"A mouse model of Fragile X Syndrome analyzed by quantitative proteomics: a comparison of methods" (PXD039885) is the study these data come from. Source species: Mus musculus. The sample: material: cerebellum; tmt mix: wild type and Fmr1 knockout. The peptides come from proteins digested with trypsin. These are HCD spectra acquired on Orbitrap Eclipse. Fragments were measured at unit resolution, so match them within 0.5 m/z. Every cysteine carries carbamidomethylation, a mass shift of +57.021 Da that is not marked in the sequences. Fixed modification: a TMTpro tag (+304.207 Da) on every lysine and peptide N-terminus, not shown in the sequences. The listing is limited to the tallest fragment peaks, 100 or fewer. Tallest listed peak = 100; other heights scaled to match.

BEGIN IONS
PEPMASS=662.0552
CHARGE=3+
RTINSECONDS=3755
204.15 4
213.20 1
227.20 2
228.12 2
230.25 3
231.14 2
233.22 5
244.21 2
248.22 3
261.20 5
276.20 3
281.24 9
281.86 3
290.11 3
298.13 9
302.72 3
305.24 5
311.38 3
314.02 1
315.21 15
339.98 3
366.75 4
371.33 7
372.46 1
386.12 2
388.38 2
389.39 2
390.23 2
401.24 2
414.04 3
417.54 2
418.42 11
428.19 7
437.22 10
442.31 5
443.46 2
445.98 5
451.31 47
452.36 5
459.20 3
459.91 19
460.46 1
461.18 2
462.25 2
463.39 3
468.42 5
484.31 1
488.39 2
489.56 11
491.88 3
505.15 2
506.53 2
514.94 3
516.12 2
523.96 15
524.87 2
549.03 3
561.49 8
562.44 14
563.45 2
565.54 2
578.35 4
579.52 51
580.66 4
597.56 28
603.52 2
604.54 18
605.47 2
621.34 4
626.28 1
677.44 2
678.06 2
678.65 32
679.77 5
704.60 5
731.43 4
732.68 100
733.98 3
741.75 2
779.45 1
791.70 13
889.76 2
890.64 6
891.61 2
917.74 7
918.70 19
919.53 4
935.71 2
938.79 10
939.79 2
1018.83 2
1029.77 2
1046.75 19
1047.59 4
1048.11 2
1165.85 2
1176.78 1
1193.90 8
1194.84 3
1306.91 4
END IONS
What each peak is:
- 339.98: y3²⁺
- 418.42: b1
- 459.91: b5²⁺
- 489.56: b2
- 514.94: b6-H2O²⁺
- 523.96: b6²⁺
- 562.44: y2-NH3
- 563.45: y2-NH3 13C
- 579.52: y2
- 580.66: y2 13C
- 597.56: b7²⁺
- 604.54: b3
- 605.47: b3 13C
- 678.65: y3
- 679.77: y3 13C
- 704.60: a4
- 732.68: b4
- 791.70: y4
- 918.70: b5
- 919.53: b5 13C
- 938.79: y5
- 939.79: y5 13C
- 1046.75: b6
- 1047.59: b6 13C
- 1193.90: b7
- 1194.84: b7 13C
- 1306.91: b8
Possible peptides:
#1 LADQWQFLVQK: 99%
Modified residues: only the fixed ones; Elemental formula: C81[13C]14H148N18[15N]4O23; Calculated monoisotopic mass: 1983.1439 Da; Matched intensity: 59%; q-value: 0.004; Protein: Spectrin alpha chain, non-erythrocytic 1 (Sptan1, P16546); Protein positions: 1636-1646; Taxon: Mus musculus; Termini: one end was not made by the enzyme; Order not shown by the fragments: Q10-K11